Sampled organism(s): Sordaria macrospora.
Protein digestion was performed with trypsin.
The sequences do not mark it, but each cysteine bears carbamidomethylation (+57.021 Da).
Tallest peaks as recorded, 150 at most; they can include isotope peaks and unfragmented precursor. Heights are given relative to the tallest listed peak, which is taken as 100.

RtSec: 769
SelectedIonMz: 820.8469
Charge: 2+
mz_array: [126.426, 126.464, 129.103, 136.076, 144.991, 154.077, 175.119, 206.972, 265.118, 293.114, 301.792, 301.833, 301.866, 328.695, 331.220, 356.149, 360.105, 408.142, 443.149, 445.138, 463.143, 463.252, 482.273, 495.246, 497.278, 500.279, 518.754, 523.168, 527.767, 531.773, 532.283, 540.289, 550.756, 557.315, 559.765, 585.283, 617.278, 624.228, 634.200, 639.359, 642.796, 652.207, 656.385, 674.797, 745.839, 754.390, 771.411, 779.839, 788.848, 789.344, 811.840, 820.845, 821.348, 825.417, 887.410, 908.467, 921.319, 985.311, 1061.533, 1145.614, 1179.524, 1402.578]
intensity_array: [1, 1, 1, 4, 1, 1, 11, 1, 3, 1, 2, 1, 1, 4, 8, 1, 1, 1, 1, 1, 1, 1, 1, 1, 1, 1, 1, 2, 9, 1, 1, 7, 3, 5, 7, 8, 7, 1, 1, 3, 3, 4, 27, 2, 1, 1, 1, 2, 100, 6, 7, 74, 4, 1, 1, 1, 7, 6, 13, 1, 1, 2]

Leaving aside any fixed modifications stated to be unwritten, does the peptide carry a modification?
Yes, the peptide has oxidation on M6.

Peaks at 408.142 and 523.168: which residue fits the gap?
Delta = 115.026; match: aspartate (D) (residue mass 115.027).

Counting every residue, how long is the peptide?
Length: 13 residues.

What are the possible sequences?
YEDDEM(+15.99)ADVPERR - 0.99

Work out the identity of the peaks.
788.848: precursor-64^2 | 820.845: precursor^2 | 656.385: y5 | 175.119: y1 | 527.767: y9-64^2 | 331.220: y2 | 585.283: y10-64^2 | 811.840: precursor-18^2 | 617.278: y10^2 | 540.289: y4-17 | 559.765: y9^2 | 789.344: precursor-64^2 isotope | 985.311: b8 | 557.315: y4 | 821.348: precursor^2 isotope | 136.076: imm Y | 652.207: b5 | 642.796: y11-64^2 | 265.118: a2 | 639.359: y5-17 | 550.756: y9-18^2 | 674.797: y11^2 | 523.168: b4 | 1402.578: b12-64 | 293.114: b2 | 754.390: y6-17 | 825.417: y7-17 | 408.142: b3 | 495.246: y8^2 | 771.411: y6 | 634.200: b5-18 | 482.273: VPER internal | 360.105: EDD internal